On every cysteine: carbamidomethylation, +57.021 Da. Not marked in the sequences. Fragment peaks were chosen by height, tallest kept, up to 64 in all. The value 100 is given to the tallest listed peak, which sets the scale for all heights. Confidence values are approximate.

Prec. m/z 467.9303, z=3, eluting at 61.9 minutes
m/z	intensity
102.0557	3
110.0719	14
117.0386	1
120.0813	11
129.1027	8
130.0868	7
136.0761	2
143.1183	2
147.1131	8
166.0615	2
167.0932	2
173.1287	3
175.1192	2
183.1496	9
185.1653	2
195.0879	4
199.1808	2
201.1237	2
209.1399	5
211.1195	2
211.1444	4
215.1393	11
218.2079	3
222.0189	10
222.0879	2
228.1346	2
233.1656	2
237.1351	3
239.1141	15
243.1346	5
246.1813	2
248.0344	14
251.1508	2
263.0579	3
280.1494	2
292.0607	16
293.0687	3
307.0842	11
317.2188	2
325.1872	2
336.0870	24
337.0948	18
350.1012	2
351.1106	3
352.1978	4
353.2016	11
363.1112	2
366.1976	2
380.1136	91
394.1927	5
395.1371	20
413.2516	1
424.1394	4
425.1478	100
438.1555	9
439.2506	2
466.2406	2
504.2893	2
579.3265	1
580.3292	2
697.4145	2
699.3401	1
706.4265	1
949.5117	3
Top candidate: IEPLNEFK(+114.04)AVK
ID confidence: 90%
Formula: C64H104N16O19
Calculated monoisotopic mass: 1400.7664 Da
Mass error: +1.9 ppm
Matched intensity: 12%
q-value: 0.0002
Source protein: Putative C-mannosyltransferase DPY19L2P1 (DPY19L2P1, Q6NXN4)
Position in protein: 221-231
Taxon: Homo sapiens
Residues the ladder does not order: I1-E2, P3-L4, N5-E6, F7-K8
Peaks accounted for: 147.1131 -> y1 +K; 246.1813 -> y2 +V; 317.2188 -> y3 +A; 706.4265 -> y5 +FK(+114.04); 949.5117 -> y7 +NE; 580.3292 -> y9++ +PL; 243.1346 -> b2 +IE; 129.1027 -> y1-H2O; 130.0868 -> y1-NH3; 215.1393 -> a2; 102.0557 -> imm E; 120.0813 -> imm F

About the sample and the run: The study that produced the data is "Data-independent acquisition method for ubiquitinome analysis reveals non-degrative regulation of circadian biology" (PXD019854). Sample organism: Homo sapiens. Proteins were subjected to digestion with trypsin. For these measurements the instrument was Q Exactive and fragmentation was done by HCD.